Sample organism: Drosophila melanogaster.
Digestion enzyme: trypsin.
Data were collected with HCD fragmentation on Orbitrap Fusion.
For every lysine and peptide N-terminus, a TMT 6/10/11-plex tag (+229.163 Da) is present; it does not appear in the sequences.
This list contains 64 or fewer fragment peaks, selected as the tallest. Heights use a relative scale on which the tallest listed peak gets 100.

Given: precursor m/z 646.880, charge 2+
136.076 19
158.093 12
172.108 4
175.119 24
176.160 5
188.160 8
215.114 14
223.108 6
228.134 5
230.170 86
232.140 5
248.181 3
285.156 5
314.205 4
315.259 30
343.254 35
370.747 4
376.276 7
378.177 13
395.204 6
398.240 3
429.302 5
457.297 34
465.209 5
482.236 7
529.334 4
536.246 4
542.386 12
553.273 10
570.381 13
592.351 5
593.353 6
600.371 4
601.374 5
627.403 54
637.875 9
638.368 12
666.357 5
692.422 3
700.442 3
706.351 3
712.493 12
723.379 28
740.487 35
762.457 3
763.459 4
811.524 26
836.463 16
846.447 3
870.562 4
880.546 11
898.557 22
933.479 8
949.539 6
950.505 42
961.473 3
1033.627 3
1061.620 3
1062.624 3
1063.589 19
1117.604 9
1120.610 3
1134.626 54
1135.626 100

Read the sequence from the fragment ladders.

The neutral mass calculated from the precursor m/z 646.880 and charge 2+ is 1291.745 Da.

y series, read from the C-terminus, starting from water plus a proton (19.018):
y1 175.119: +156.101 = R
y2 232.140: +57.021 = G
y3 395.204: +163.064 = Y
y4 482.236: +87.032 = S
y5 553.273: +71.037 = A
y6 666.357: +113.084 = L/I
y7 723.379: +57.022 = G
y8 836.463: +113.084 = L/I
y9 950.505: +114.042 = N
Spacing between the final y ion and MH+: 342.25 = L/I with the terminal +229.16

Beginning at a proton (1.007), read the b ions from the N-terminus:
b1 343.254: +342.247 = L/I with the terminal +229.16
b2 457.297: +114.043 = N
b3 570.381: +113.084 = L/I
b4 627.403: +57.022 = G
b5 740.487: +113.084 = L/I
b6 811.524: +71.037 = A
b7 898.557: +87.033 = S
b8 1061.620: +163.063 = Y
Difference between MH+ less water and the last b ion: 213.12 = a gap that could be G + R, or N + V

The peptide in the match is LNLGIASYGR, at 1291.745 Da by calculation. Note that the steps do not separate L from I.

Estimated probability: 99%
Ions assigned:
136.076,imm. Y
158.093,y1-NH3
175.119,y1
215.114,y2-NH3
228.134,internal-NL
230.170,cleaved tag
232.140,y2
285.156,internal-NLG
315.259,a1
343.254,b1
378.177,y3-NH3
395.204,y3
398.240,internal-NLGI
429.302,a2
457.297,b2
465.209,y4-NH3
482.236,y4
536.246,y5-NH3
542.386,a3
553.273,y5
570.381,b3
627.403,b4
637.875,p-H2O^2+
638.368,p-NH3^2+
666.357,y6
706.351,y7-NH3
712.493,a5
723.379,y7
740.487,b5
811.524,b6
836.463,y8
870.562,a7
880.546,b7-H2O
898.557,b7
933.479,y9-NH3
950.505,y9
1033.627,a8
1061.620,b8
1062.624,b8 M+1